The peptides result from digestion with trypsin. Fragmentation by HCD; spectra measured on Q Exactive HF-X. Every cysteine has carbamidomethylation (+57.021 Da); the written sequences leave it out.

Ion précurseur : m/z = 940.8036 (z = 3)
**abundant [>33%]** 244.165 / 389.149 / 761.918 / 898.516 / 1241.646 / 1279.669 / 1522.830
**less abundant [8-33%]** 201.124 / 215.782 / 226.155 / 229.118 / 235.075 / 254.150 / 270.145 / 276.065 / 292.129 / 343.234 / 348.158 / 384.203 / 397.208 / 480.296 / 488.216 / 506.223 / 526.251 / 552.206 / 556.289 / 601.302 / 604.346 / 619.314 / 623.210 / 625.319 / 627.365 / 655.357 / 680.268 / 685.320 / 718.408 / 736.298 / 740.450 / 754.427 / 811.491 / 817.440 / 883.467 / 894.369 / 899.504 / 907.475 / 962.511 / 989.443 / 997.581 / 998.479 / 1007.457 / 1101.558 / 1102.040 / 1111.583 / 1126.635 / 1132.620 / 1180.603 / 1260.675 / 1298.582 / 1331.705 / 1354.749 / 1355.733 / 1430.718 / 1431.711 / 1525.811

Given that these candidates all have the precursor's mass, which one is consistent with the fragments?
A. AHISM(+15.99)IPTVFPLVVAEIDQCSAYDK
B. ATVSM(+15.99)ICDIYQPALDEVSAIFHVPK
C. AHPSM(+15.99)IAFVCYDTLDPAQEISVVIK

B, i.e. ATVSM(+15.99)ICDIYQPALDEVSAIFHVPK. Matched ions (b and y): 0 for A, 20 for B and 0 for C.

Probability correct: 99%
Ion assignments:
- 1522.830: y14
- 244.165: y2
- 761.918: y14^2
- 389.149: int ICD
- 898.516: y8
- 1241.646: y11
- 397.208: int PALD
- 254.150: b3-H2O
- 292.129: int YQ
- 627.365: y5
- 989.443: b9-H2O
- 997.581: y9
- 1354.749: y12
- 235.075: int SM(+15.99)
- 1007.457: b9
- 817.440: y15-NH3^2
- 894.369: b8
- 1126.635: y10
- 601.302: b6-H2O
- 488.216: b5-H2O
- 526.251: int PALDE
- 229.118: int DI
- 276.065: int CD
- 811.491: y7
- 1101.558: y19^2
- 506.223: b5
- 201.124: int TV
- 348.158: int SM(+15.99)I
- 1298.582: b11
- 343.234: y3
- 384.203: int FHV
- 619.314: b6
- 740.450: y6
- 480.296: y4
- 625.319: int PALDEV
- 907.475: y16^2
- 226.155: y2-H2O
Likely also present: SSIFDAGAGIMLNPNFVK, charge 2, m/z 940.98; its peaks: y5 604.346, y8 962.511, y10 1132.620, y12 1260.675